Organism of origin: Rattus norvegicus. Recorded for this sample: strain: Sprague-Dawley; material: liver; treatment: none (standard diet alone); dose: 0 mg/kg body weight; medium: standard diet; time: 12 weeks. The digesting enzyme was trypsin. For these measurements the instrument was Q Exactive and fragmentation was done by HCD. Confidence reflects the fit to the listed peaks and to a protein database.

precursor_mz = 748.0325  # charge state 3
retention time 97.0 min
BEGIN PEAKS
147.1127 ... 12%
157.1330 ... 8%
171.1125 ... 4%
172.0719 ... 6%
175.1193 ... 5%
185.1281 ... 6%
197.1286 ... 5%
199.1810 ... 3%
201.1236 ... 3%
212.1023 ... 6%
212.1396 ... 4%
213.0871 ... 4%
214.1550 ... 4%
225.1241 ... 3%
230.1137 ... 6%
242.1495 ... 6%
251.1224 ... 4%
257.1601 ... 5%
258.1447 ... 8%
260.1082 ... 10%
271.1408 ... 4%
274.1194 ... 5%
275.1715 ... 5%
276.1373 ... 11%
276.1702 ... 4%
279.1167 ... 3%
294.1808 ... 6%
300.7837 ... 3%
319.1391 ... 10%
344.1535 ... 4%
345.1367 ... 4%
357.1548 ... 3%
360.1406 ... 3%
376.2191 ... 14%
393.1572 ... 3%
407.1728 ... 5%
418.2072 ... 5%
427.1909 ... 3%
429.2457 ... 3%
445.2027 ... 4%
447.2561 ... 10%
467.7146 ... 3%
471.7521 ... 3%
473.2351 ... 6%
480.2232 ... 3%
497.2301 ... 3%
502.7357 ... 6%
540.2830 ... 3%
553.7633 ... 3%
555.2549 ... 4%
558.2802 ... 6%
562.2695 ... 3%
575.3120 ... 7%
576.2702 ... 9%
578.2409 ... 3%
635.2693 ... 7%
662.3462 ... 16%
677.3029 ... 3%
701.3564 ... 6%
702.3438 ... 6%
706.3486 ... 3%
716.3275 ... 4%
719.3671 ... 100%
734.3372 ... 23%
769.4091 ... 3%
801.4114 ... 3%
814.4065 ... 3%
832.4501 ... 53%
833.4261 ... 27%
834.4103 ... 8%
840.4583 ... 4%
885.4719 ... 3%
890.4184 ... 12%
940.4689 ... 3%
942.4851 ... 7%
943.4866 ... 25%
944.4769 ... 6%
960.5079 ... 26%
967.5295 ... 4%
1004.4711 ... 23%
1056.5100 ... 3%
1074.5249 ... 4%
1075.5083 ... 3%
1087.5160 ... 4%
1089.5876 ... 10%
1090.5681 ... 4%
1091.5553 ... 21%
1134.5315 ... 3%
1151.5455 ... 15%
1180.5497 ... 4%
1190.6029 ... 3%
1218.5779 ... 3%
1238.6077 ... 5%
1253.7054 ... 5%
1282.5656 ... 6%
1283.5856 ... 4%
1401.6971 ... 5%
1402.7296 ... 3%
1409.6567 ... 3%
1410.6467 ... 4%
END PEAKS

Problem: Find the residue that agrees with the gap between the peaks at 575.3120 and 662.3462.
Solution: Measured gap 87.0342 versus residue mass 87.0320: a match to serine (S).

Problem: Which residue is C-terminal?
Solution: K, that is, lysine.

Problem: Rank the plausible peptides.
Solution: M[Oxidation]KTEEVVGNFMQIGSQATQK (confident)

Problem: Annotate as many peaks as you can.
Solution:
mz,ion
147.1127,y1
171.1125,internal IG
172.0719,internal GN
212.1023,internal TQ-H2O
212.1396,b2-CH4SO
214.1550,internal QI-CO
230.1137,internal TQ
242.1495,internal QI
251.1224,internal FM-CO
257.1601,y2-H2O
258.1447,y2-NH3
260.1082,internal MQ
271.1408,internal VGN
275.1715,y2
276.1373,b2
279.1167,internal FM
319.1391,internal GNF
344.1535,internal GSQA
360.1406,internal TEE
376.2191,y3
393.1572,internal NFM
407.1728,internal FMQ
418.2072,internal VGNF
429.2457,y4-H2O
447.2561,y4
471.7521,y9-H2O 2+
502.7357,b9 2+
558.2802,y5-NH3
575.3120,y5
576.2702,b10 2+
635.2693,b5
662.3462,y6
701.3564,y7-H2O
702.3438,y7-NH3
716.3275,b6-H2O
719.3671,y7
734.3372,b6
769.4091,b7-CH4SO
832.4501,y8
890.4184,b8
940.4689,b9-CH4SO
943.4866,y9-NH3
960.5079,y9
1004.4711,b9
1074.5249,y10-NH3
1091.5553,y10
1151.5455,b10
1218.5779,b11-CH4SO
1238.6077,y11
1282.5656,b11
1410.6467,b12